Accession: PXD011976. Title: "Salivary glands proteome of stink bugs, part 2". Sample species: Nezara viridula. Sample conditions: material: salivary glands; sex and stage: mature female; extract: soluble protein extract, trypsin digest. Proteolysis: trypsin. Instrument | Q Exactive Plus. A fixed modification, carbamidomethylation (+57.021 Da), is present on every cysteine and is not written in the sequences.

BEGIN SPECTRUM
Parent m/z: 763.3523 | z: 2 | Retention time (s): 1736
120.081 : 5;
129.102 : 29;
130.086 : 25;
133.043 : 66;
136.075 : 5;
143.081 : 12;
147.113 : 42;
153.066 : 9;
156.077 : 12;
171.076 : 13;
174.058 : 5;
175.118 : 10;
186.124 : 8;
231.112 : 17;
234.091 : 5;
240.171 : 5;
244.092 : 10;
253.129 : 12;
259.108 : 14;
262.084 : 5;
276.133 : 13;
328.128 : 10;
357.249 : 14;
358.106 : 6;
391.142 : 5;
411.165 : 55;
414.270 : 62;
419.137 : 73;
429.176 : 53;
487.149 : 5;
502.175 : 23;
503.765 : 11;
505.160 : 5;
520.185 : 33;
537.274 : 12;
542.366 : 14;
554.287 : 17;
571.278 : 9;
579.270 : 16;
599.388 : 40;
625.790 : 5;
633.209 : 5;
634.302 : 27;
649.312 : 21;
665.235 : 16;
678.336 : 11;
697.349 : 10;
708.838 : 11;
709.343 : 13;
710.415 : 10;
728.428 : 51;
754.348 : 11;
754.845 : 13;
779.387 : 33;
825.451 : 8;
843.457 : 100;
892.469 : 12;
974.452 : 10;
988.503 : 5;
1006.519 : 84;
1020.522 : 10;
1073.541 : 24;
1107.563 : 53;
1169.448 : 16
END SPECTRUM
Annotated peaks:
mz,ion
147.113,y1
357.249,y3
414.270,y4
542.366,y5
599.388,y6
728.428,y7
843.457,y8
1006.519,y9
503.765,y9²⁺
1107.563,y10
554.287,y10²⁺
634.302,y11²⁺
259.108,b2
419.137,b3
520.185,b4
1169.448,b10
129.102,y1-H2O
130.086,y1-NH3
710.415,y7-H2O
825.451,y8-H2O
988.503,y9-H2O
625.790,y11-NH3²⁺
502.175,b4-H2O
665.235,b5-H2O
231.112,a2
391.142,a3
754.348,prec-H2O²⁺
754.845,prec-NH3²⁺
186.124,internal-GK
234.091,internal-CT-CO
262.084,internal-CT
120.081,imm. F
133.043,imm. C(cam)
136.075,imm. Y
Sequence: (pyro)-QFCTYDEGKGPIK
Match probability: 0.99
Formula: C68H100N16O22S
Mass error: -1.2 ppm
Species: Nezara viridula
Neutral mass: 1524.690 Da
Residues whose order the peaks leave open: Q1-F2, P11-I12